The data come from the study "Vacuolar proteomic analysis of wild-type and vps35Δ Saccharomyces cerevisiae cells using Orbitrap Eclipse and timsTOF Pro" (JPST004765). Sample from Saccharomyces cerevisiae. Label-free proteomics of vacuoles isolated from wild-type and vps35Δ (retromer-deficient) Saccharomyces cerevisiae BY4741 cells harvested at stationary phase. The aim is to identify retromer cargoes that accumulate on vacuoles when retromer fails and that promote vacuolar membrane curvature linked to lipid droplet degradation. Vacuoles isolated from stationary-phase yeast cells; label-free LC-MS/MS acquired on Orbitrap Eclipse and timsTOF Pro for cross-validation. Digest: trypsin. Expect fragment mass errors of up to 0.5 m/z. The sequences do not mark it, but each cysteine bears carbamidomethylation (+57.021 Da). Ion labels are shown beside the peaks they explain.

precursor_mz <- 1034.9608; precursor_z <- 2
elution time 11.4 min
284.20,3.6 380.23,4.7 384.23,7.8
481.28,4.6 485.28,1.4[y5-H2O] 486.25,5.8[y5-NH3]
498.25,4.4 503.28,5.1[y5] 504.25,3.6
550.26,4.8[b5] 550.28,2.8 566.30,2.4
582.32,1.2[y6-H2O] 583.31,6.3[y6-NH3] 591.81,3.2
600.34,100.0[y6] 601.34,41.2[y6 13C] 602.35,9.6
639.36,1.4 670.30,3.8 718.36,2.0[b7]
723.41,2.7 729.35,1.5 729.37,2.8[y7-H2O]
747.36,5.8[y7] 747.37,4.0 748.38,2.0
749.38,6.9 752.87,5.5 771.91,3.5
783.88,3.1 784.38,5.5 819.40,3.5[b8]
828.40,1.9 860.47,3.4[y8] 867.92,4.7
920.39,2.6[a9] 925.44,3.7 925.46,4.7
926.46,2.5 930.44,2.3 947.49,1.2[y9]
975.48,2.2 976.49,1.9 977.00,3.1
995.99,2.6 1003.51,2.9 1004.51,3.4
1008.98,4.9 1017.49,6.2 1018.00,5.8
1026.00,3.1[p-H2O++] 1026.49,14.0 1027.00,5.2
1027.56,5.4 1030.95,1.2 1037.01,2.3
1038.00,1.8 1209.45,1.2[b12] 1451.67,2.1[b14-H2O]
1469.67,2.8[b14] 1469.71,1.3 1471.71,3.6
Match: EDHPAPATESSSLM[+15.9949]PPANTT
Reliability: very high
Monoisotopic mass: 2067.9055 Da; Error: +0.7 ppm; Protein match: Low affinity vacuolar monovalent cation/H(+) antiporter (VNX1, P42839); Protein's organism: Saccharomyces cerevisiae; Specificity: one end was not made by the enzyme; Order taken from the database: E1-A5, P6-A7, E9-S11, P16-T20